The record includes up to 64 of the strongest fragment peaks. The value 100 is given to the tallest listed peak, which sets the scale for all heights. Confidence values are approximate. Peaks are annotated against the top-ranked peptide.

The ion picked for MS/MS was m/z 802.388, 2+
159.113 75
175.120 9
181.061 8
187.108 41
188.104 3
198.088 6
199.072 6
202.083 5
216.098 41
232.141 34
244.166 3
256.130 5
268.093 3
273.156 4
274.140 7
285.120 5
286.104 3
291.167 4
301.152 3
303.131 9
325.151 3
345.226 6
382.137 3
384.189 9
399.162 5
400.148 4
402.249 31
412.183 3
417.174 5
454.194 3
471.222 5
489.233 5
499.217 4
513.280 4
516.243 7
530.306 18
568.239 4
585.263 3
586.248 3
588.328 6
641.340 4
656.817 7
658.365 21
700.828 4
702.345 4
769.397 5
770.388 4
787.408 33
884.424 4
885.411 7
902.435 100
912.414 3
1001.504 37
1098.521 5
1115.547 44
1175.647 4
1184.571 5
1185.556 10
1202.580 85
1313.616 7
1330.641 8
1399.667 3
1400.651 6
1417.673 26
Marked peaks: y1 (175.120), y2 (232.141), y3 (345.226), y4 (402.249), y5 (530.306), y6 (658.365), y7 (787.408), y8 (902.435), y9 (1001.504), y10 (1115.547), y11 (1202.580), y12 (1330.641), y13 (1417.673), b2 (187.108), b3 (274.140), b5 (489.233), b7 (702.345), y5-17 (513.280), y6-17 (641.340), y7-18 (769.397), y7-17 (770.388), y8-18 (884.424), y8-17 (885.411), y10-17 (1098.521), y11-18 (1184.571), y11-17 (1185.556), y12-17 (1313.616), y12-18(2+) (656.817), y13-18 (1399.667), y13-17 (1400.651), y13-17(2+) (700.828), b3-18 (256.130), b4-18 (384.189), b5-18 (471.222), b6-18 (585.263), b6-17 (586.248), a2 (159.113), int. SQ-28 (188.104), int. SQ-18 (198.088), int. SN (202.083), int. SQ (216.098), int. SQS-18 (285.120), int. SNV (301.152), int. SQS (303.131), int. SQSN (417.174)
Candidate peptides: {"SVSQSNVDEQQGLGR": "99%"}
Modified residues: none; Formula: C63H106N22O27; Theoretical neutral mass: 1602.7598 Da; Intensity explained: 91%; Bonds covered: 13 of 14; Stretches of unproven order: S1-V2

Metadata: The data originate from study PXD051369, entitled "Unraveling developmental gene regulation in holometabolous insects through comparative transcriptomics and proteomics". organism=Bombyx mori. Conditions of this sample: material: whole animal; time: pupa, day 3 post-pupation; stage: pupa. The proteins had been digested by trypsin. MS2 spectra: HCD, acquired on Orbitrap Exploris 480.